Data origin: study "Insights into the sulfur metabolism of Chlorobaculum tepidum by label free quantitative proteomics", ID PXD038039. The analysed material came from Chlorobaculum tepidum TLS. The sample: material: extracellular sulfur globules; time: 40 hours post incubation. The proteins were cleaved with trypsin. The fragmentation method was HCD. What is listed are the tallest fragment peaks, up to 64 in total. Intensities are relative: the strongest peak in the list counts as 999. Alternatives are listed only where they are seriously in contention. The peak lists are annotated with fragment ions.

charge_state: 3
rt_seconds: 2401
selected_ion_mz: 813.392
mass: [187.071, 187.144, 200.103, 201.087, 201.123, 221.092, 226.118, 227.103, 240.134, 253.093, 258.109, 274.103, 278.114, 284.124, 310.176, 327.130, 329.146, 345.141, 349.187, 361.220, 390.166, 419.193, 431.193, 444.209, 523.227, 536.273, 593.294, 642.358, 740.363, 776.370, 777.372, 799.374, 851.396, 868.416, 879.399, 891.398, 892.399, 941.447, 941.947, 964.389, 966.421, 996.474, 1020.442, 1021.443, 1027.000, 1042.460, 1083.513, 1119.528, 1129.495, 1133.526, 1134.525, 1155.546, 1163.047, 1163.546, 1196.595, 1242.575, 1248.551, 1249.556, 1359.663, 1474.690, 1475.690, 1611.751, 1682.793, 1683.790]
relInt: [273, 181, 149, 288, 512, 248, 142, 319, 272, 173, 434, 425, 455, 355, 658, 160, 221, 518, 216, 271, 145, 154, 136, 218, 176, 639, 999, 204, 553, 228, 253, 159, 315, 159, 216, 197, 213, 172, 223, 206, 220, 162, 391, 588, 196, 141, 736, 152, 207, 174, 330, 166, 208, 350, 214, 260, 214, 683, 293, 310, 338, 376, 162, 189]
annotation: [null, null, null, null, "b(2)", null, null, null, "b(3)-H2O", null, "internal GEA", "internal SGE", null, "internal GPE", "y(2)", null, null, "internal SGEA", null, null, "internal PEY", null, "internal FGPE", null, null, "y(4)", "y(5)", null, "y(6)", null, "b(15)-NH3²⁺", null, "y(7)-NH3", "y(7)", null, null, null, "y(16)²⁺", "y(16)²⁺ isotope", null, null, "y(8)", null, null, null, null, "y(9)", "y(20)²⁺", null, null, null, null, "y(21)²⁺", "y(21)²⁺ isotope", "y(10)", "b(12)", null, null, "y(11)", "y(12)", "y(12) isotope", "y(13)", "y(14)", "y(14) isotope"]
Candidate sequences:
#1 ISGEAVAQAHDYISQQFGPEYK: 99%
Molecular formula: C109H160N28O36
Bond coverage: 15 of 21
Protein: DNA topoisomerase 1 (topA, Q8KGB3)
Protein's organism: Chlorobaculum tepidum
Measured neutral mass: 2437.154 Da